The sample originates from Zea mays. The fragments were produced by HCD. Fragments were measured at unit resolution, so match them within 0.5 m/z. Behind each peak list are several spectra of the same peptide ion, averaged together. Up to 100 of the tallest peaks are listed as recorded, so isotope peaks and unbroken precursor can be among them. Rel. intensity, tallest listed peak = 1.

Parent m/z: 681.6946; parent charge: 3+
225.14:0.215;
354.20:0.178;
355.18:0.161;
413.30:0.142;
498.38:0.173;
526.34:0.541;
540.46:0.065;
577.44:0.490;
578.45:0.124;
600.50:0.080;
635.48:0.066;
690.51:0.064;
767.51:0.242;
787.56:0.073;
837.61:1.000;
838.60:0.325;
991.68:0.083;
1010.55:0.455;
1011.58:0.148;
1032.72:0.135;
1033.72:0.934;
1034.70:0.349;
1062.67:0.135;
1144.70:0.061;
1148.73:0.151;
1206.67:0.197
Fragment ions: 577.44 (y5), 837.61 (y7 +IF), 1033.72 (y9 +PV), 1148.73 (y10 +D), 225.14 (b2 +SH), 413.30 (b4 +MG), 526.34 (b5 +L), 767.51 (b7 +IQ), 1010.55 (b9 +QD), 1206.67 (b11 +PV), 498.38 (a5), 578.45 (y5 isotope), 838.60 (y7 isotope), 1011.58 (b9 isotope), 1034.70 (y9 isotope)
Proposed peptides:
#1 SHMGLIQQDPVIFSTTIR [0.90]
Calculated monoisotopic mass: 2042.0619 Da
Explained intensity: 83%
Order not shown by the fragments: S1-H2, M3-G4, I6-Q7, P10-V11, I12-F13, S14-R18